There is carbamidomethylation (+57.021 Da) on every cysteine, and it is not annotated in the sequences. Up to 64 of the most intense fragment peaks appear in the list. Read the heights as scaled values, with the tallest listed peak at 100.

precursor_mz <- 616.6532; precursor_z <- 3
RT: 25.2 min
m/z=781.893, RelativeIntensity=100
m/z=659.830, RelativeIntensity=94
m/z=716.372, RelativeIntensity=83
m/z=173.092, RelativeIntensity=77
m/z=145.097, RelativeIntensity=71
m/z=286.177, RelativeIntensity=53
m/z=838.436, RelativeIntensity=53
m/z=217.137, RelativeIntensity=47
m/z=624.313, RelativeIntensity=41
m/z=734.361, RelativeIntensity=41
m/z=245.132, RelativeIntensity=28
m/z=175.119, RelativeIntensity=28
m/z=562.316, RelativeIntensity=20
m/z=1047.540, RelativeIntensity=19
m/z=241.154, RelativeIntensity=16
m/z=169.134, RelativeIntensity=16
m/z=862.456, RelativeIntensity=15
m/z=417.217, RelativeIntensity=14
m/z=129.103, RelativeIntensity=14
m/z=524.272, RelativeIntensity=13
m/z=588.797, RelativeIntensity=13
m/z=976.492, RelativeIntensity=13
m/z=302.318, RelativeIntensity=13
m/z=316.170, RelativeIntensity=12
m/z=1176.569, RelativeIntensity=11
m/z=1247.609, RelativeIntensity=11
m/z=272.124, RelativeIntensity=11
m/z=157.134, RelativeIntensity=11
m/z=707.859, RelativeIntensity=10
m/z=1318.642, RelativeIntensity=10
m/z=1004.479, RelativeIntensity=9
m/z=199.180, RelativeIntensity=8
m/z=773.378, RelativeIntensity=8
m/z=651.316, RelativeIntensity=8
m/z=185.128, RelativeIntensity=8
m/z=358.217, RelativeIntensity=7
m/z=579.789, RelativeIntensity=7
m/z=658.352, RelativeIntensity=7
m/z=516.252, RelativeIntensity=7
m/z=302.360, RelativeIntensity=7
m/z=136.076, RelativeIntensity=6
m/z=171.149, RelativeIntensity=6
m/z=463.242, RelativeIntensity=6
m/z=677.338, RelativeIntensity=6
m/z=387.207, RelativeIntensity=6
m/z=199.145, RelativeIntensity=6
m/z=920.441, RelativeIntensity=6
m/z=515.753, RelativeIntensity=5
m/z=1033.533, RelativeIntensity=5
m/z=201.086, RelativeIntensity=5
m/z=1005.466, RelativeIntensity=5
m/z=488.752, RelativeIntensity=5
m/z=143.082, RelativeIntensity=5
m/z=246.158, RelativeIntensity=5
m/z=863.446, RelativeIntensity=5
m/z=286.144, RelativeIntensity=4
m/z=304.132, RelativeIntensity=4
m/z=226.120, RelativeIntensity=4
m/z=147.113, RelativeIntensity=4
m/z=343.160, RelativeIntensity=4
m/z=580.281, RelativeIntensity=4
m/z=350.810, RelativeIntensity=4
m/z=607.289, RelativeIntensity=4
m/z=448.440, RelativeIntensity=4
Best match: TAIMIAAEANKGDVCKR - secure
Molecular formula: C76H134N24O25S2
Calculated mass: 1846.9393 Da
Precursor mass error: -0.8 ppm
Intensity explained: 85%
Cleavages seen: 15 of 16
Precursor neutral mass: 1846.938 Da
Residues whose order the peaks leave open: T1-A2
Identified fragments:
m/z 143.08: internal-AA
m/z 145.10: a(2)+
m/z 157.13: internal-AI-CO
m/z 173.09: b(2)+
m/z 175.12: y(1)+
m/z 185.13: internal-AI
m/z 201.09: internal-AE
m/z 217.14: internal-IM-CO
m/z 245.13: internal-IM
m/z 272.12: internal-AAE
m/z 286.18: b(3)+
m/z 316.17: internal-AIM
m/z 343.16: internal-AAEA
m/z 358.22: internal-IMI
m/z 387.21: internal-MIAA
m/z 417.22: b(4)+
m/z 463.24: y(3)+
m/z 488.75: y(8)++
m/z 515.75: y(9)-NH3++
m/z 524.27: y(9)++
m/z 562.32: y(4)+
m/z 579.79: y(10)-H2O++
m/z 580.28: y(10)-NH3++
m/z 588.80: y(10)++
m/z 624.31: y(11)++
m/z 651.32: y(12)-NH3++
m/z 659.83: y(12)++
m/z 677.34: y(5)+
m/z 707.86: y(13)-NH3++
m/z 716.37: y(13)++
m/z 734.36: y(6)+
m/z 773.38: b(15)++
m/z 781.89: y(14)++
m/z 838.44: y(15)++
m/z 862.46: y(7)+
m/z 976.49: y(8)+
m/z 1047.54: y(9)+
m/z 1176.57: y(10)+
m/z 1247.61: y(11)+
m/z 1318.64: y(12)+

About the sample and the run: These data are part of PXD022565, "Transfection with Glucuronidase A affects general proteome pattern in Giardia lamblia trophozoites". Taxon: Giardia duodenalis assemblage B. Recorded for this sample: strain: WBC6; material: trophozoites; genotype: wild type (untransfected); medium: modified TYI-S-33. The proteins were cleaved with trypsin. Instrument: Q Exactive HF, HCD.